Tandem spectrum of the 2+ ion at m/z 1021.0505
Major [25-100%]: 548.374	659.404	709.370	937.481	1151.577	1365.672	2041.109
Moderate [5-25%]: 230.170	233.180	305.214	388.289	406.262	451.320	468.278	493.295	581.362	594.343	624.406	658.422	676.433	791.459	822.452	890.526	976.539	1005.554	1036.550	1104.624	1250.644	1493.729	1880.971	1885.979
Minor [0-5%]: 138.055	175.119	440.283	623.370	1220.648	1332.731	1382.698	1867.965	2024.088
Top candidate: [TMTpro]-TSTDLDVDVDQPK[TMTpro] - very high
Chemical formula: C75[13C]14H147N17[15N]4O32; Calculated mass: 2040.0872 Da; Share of listed intensity explained: 80%; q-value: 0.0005; Protein: Latent-transforming growth factor beta-binding protein 1 (LTBP1, Q14766); Species: Homo sapiens; Precursor neutral mass: 2040.086 Da; Order not fixed by the main ion series: none
Assignments: 548.374: y2; 937.481: b6; 709.370: b4; 1151.577: b8; 1365.672: b10; 659.404: y3-NH3; 2041.109: precursor; 451.320: y1; 305.214: whole tag; 406.262: b1; 676.433: y3; 1493.729: b11; 791.459: y4; 1036.550: b7; 890.526: y5; 1005.554: y6; 658.422: y3-H2O; 822.452: b5; 1250.644: b9; 1104.624: y7; 493.295: b2; 594.343: b3; 1332.731: y9

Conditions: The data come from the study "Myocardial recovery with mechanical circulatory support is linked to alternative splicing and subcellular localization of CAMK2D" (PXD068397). Biological source: Homo sapiens. Protease: trypsin. Spectra were acquired on Q Exactive HF-X. Processing: isotope clusters collapsed and converted to charge 1; other peaks left as measured.